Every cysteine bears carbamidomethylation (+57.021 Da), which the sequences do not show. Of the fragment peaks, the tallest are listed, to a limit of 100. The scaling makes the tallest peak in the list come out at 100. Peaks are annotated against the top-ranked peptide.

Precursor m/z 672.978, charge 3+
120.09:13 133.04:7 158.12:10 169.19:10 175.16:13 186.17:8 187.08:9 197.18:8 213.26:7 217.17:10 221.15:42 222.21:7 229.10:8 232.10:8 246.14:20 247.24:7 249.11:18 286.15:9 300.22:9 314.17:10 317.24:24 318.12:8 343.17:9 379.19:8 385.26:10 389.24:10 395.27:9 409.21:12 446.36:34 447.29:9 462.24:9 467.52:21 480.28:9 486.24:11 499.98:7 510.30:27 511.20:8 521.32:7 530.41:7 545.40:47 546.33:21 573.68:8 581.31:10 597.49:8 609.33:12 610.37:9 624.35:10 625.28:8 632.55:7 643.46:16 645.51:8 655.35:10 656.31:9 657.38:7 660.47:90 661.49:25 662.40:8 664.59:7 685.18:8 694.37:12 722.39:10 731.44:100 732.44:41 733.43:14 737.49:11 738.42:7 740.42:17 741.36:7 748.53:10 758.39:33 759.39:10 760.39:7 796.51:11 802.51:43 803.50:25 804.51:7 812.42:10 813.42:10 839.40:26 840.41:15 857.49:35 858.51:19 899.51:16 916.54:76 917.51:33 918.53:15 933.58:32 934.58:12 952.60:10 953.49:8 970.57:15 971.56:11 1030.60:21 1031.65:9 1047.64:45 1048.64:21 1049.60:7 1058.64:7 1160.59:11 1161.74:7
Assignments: immonium F (120.09), y1 (175.16), a2 (221.15), y2 (246.14), y3-NH3 (300.22), y3 (317.24), b3 (409.21), y4 (446.36), y4 isotope (447.29), b4-H2O (462.24), b4 (480.28), y5 (545.40), y5 isotope (546.33), b5 or y6-NH3 (643.46), y6 (660.47), y6 isotope (661.49), y7 (731.44), y7 isotope (732.44), b6 (758.39), b6 isotope (759.39), y8 (802.51), y8 isotope (803.50), b7-H2O (839.40), b7-H2O isotope (840.41), b7 (857.49), b7 isotope (858.51), y9-NH3 (899.51), y9 (916.54), y9 isotope (917.51), b8 (970.57), b8 isotope (971.56), y10-NH3 (1030.60), y10-NH3 isotope (1031.65), y10 (1047.64), y10 isotope (1048.64), y11 (1160.59), y11 isotope (1161.74)
Peptide matches:
#1 TFCAYDVIMNAADVEAAR (confident)
Modifications: only the fixed ones
Elemental formula: C86H133N23O29S2
Calculated monoisotopic mass: 2015.9081 Da
Bonds covered: 14 of 17

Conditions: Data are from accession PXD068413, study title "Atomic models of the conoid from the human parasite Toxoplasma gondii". The biological source of the sample is Toxoplasma gondii. Cryo-EM structures of the Toxoplasma gondii conoid complexes were determined and conoid proteins identified. Proteomics of isolated conoid preparations (gel-separated, pooled sections) supported protein identification; a single run is deposited. Cleavage enzyme: trypsin. Instrument = Orbitrap Eclipse. MS2 resolution: low (0.5 m/z tolerance).